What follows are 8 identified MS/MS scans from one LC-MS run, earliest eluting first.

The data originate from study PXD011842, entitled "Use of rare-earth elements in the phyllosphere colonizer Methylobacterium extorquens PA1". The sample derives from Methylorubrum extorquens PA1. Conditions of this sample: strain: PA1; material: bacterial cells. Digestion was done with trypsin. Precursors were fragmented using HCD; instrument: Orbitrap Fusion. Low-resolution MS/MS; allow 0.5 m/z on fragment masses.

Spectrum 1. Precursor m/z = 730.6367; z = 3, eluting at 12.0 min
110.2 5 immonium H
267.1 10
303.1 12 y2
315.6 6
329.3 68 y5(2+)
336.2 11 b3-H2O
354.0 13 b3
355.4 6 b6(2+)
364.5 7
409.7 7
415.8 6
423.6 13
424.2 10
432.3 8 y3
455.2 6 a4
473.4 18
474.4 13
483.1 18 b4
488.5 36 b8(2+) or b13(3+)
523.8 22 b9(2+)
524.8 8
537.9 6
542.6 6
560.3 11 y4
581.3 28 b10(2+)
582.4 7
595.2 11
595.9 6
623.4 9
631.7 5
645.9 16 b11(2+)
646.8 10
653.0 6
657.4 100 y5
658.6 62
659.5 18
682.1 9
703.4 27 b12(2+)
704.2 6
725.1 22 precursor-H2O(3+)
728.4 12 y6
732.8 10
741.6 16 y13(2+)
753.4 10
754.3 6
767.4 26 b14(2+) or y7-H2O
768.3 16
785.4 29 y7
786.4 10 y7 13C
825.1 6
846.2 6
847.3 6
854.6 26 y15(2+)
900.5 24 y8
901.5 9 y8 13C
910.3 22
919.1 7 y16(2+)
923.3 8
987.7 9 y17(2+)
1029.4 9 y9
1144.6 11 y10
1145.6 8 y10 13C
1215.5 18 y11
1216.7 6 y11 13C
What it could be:
  SEHEPEHEADEDGAPQEQR (99%)

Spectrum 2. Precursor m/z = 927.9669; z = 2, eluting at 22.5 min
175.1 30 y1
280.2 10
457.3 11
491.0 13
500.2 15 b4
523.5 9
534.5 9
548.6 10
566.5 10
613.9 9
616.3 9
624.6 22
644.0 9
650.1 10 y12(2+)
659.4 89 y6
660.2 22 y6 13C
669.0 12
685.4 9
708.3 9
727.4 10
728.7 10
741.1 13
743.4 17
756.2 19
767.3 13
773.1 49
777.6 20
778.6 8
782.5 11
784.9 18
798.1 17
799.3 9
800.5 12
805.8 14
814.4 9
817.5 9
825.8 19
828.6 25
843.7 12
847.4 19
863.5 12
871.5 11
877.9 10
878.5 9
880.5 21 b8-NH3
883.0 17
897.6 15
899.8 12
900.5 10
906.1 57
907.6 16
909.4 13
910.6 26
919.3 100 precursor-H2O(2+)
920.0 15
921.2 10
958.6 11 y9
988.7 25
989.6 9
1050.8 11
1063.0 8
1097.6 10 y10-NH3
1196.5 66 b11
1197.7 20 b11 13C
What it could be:
  THTC[Carbamidomethyl]GAIRPSDVGQTVR (98%)

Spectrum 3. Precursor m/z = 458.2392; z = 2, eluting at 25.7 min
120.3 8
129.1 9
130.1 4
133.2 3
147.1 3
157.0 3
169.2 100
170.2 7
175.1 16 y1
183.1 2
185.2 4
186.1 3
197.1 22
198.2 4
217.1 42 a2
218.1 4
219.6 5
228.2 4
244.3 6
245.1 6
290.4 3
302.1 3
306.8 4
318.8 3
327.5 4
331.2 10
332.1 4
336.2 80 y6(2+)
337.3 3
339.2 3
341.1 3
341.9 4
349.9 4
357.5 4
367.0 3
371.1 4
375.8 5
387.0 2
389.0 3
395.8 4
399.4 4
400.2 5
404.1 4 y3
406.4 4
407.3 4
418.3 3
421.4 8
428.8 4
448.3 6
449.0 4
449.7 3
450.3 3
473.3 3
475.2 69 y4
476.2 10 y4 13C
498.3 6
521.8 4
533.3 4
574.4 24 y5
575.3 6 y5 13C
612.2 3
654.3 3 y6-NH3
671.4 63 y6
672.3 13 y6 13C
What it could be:
  LMPVANDR (99%)

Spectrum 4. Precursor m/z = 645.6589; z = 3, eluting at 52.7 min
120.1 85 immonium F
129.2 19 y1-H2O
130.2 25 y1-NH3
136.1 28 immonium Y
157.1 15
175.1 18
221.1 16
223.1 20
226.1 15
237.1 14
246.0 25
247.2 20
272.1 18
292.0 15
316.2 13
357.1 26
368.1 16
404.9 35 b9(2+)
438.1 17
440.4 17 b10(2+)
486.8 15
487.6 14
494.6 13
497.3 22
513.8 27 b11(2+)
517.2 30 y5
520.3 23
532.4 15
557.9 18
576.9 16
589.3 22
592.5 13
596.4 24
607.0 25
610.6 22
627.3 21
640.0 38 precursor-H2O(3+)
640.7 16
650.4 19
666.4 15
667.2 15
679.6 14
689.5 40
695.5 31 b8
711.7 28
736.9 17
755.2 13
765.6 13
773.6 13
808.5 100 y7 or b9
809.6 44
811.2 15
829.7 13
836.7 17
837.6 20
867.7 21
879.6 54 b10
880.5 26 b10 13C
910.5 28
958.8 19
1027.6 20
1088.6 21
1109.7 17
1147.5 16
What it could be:
  SAAAHGAELAFTYQGEALK (90%)

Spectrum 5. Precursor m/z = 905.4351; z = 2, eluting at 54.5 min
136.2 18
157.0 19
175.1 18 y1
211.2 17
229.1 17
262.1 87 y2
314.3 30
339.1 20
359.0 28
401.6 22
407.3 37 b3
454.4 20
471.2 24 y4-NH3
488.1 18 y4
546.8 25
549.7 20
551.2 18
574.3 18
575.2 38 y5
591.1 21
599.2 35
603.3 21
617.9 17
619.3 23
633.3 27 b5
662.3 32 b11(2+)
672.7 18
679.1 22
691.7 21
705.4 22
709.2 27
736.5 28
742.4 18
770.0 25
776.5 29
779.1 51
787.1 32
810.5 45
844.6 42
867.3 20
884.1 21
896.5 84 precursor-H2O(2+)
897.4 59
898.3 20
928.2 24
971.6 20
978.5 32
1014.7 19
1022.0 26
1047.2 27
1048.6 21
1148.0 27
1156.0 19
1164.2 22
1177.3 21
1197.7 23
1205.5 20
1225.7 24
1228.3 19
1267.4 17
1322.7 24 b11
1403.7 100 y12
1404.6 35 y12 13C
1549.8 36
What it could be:
  YSRPEMTAIWSPESR (90%)

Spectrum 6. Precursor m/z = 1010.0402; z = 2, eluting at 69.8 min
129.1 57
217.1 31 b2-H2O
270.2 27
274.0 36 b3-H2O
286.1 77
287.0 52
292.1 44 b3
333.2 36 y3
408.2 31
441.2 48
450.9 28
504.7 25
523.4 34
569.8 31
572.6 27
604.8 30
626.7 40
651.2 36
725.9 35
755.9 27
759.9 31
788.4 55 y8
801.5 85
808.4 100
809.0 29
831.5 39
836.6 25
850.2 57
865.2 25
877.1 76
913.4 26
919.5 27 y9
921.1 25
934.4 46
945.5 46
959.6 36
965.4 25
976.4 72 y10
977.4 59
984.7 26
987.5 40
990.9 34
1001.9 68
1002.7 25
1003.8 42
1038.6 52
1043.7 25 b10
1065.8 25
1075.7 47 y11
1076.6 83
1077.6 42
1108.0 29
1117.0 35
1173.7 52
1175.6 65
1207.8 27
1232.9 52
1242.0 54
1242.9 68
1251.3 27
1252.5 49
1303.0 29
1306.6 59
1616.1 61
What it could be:
  FSGLPTNKVVGMAGVLDSAR (90%)

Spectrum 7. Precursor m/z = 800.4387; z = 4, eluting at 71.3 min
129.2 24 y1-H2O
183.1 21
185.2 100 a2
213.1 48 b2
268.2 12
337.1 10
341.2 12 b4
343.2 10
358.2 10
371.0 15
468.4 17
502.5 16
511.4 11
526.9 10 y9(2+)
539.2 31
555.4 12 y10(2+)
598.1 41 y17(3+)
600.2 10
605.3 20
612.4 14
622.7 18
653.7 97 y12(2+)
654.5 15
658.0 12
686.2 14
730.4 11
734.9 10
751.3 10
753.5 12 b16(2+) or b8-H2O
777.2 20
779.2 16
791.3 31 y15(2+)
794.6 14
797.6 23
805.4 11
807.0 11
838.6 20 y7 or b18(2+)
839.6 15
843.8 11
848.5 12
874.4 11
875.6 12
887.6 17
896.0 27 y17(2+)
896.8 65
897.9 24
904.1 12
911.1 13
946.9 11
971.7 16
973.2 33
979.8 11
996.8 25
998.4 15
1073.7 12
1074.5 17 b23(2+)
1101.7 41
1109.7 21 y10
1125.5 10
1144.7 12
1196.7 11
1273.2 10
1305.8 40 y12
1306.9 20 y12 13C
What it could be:
  VIAGESVDVKPGNAAPIGSMPVGTIVHNVELK (90%)

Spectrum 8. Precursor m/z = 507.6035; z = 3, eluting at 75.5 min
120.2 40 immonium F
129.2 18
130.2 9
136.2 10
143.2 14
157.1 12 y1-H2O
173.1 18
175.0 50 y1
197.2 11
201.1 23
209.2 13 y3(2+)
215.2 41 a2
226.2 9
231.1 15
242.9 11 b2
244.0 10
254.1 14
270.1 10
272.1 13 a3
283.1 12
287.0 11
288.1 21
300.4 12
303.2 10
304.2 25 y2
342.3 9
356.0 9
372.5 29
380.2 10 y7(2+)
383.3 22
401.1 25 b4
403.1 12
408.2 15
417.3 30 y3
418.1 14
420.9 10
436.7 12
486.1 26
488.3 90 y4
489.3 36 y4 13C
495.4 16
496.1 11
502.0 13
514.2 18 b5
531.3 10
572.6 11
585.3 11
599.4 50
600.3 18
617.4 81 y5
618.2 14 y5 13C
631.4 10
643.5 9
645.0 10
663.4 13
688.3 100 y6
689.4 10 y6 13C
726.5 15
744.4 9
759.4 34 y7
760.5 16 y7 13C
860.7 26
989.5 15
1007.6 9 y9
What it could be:
  LEGTIFTAAEAIER (99%)